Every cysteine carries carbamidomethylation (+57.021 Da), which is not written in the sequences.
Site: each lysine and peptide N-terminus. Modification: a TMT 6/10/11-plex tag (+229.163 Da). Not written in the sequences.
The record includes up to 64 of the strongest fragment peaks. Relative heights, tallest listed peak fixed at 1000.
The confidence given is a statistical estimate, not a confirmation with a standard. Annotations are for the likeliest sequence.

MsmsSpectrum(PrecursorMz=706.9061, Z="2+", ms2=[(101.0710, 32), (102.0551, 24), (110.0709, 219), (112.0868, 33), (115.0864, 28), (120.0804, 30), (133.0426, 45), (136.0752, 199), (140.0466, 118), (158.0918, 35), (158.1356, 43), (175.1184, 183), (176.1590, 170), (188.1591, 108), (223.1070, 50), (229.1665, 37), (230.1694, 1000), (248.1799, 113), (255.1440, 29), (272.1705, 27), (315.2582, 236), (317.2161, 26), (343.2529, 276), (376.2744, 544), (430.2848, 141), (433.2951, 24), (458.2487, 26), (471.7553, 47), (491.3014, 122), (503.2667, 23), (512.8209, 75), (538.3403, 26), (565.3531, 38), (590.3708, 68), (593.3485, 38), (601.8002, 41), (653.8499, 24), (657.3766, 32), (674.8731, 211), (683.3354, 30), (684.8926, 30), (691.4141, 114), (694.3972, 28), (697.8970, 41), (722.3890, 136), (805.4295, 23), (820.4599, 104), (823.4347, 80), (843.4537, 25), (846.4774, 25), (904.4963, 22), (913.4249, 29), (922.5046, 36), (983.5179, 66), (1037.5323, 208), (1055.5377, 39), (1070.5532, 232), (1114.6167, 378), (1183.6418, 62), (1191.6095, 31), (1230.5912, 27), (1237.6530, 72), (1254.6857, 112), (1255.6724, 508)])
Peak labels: y1+ +K = 376.2744; y2+ +D = 491.3014; y3+ +V = 590.3708; y4+ +T = 691.4141; y5+ +E = 820.4599; y6+ +Y = 983.5179; y7+ +S = 1070.5532; b1+ +I = 343.2529; b2+ +S = 430.2848; b3+ +Y = 593.3485; b4+ +E = 722.3890; b5+ +T = 823.4347; b6+ +V = 922.5046; b7+ +D = 1037.5323; b5-H2O+ = 805.4295; b6-H2O+ = 904.4963; a1+ = 315.2582; a3+ = 565.3531; a4+ = 694.3972; p-H2O++ = 697.8970; immonium E = 102.0551; immonium Y = 136.0752; intact tag = 230.1694
Hits:
1. ISYETVDK	very strong
Modified residues: only the fixed ones
Chemical formula: C58[13C]8H107N11[15N]2O20
Calculated monoisotopic mass: 1411.7964 Da
Precursor error: +0.9 ppm
Matched intensity: 54%
Bond coverage: 7 of 7
Source protein: Septin-type G domain-containing protein (NEMVEDRAFT_v1g240575, A7RTI7)
Neutral mass: 1411.798 Da
Order not fixed by the main ion series: none

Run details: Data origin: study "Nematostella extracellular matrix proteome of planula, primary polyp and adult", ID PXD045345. The material is from Nematostella vectensis. The sample: material: decellularized mesoglea (extracellular matrix). Enzyme used for proteolysis: trypsin. Mass spectrometer: Q Exactive.